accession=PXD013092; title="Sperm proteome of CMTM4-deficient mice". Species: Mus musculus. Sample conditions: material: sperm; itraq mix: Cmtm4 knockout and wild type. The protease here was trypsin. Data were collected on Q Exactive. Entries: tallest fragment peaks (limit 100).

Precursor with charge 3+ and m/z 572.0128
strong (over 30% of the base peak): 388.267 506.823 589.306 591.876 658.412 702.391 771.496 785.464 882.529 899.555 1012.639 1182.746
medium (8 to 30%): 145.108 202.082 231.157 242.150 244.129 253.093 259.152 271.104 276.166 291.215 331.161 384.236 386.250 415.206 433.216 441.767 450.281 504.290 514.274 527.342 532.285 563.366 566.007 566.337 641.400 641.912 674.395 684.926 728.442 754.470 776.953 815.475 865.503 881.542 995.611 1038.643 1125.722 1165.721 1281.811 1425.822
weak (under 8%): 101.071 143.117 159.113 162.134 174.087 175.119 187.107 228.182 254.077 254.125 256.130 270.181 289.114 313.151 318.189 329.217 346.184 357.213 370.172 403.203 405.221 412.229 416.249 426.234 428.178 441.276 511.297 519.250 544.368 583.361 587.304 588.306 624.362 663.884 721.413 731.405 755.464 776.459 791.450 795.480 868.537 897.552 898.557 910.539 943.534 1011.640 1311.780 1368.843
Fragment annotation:
y1+ +K[iTRAQ4plex]: 291.215
y2+ +P: 388.267
y3+ +R: 544.368
y4+ +N: 658.412
y5+ +L: 771.496
y5++: 386.250
y6+ +Q: 899.555
y6++: 450.281
y7+ +I: 1012.639
y7++: 506.823
y8+ +L: 1125.722
y8++: 563.366
y9+ +G: 1182.746
y9++: 591.876
y10+ +V: 1281.811
y11+ +S: 1368.843
y11++: 684.926
y12++ +S: 728.442
b1+ +[iTRAQ4plex]-N: 259.152
b2+ +S: 346.184
b3+ +S: 433.216
b4+ +V: 532.285
b5+ +G: 589.306
b6+ +L: 702.391
b7+ +I: 815.475
b8+ +Q: 943.534
b11++ +LNR: 663.884
y3-NH3+: 527.342
y5-NH3+: 754.470
y6-NH3+: 882.529
y6-NH3++: 441.767
y7-NH3+: 995.611
y9-NH3+: 1165.721
y9-NH3++: 583.361
b3-H2O+: 415.206
b4-H2O+: 514.274
a1+: 231.157
a2+: 318.189
a3+: 405.221
a4+: 504.290
a6+: 674.395
prec-H2O+++: 566.007
prec-NH3+++: 566.337
internal SV-CO: 159.113
internal SV: 187.107
internal IQ: 242.150
internal SVG: 244.129
internal VGL: 270.181
internal SSVG: 331.161
internal SVGL: 357.213
internal LNR: 384.236
Imm-Q: 101.071
tag ion: 145.108
Best match: [iTRAQ4plex]-NSSVGLIQLNRPK[iTRAQ4plex] (confidence 99%)
Modified residues: an iTRAQ 4-plex tag on the N-terminus and an iTRAQ 4-plex tag on K13
Mass error: +1.4 ppm
Bond coverage: 12 of 12
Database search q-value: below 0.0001
Order not fixed by the main ion series: none